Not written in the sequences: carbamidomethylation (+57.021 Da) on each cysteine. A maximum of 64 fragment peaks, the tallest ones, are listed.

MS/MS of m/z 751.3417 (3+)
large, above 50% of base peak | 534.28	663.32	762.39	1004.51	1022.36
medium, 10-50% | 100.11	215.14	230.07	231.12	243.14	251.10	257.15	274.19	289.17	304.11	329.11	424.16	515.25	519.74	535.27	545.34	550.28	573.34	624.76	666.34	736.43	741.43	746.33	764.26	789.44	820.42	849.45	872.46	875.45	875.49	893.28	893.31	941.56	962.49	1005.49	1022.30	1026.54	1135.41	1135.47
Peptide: [+28.0313]-CDMVDDEELLELVEMEVR
Conf.: high
Mods: dimethylation on the N-terminus
Chemical formula: C93H154N22O36S3
Explained intensity: 48%
Bonds covered: 10 of 17
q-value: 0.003
From protein: Elongation factor Tu (tufA, P0A6N3)
Organism: Escherichia coli
Residues the ladder does not order: C1-D6, M15-E16, V17-R18
Assignments: 663.32: y5, 762.39: y6, 1022.36: b8, 534.28: y4, 1004.51: y8, 875.45: y7, 764.26: b6, 893.31: b7, 274.19: y2, 243.14: int EL, 1135.41: b9, 231.12: int MV

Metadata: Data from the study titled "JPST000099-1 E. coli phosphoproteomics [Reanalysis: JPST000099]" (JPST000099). Taxon: Escherichia coli. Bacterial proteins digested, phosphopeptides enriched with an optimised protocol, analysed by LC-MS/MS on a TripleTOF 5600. The protease here was trypsin. Mass spectrometer used: TripleTOF 5600.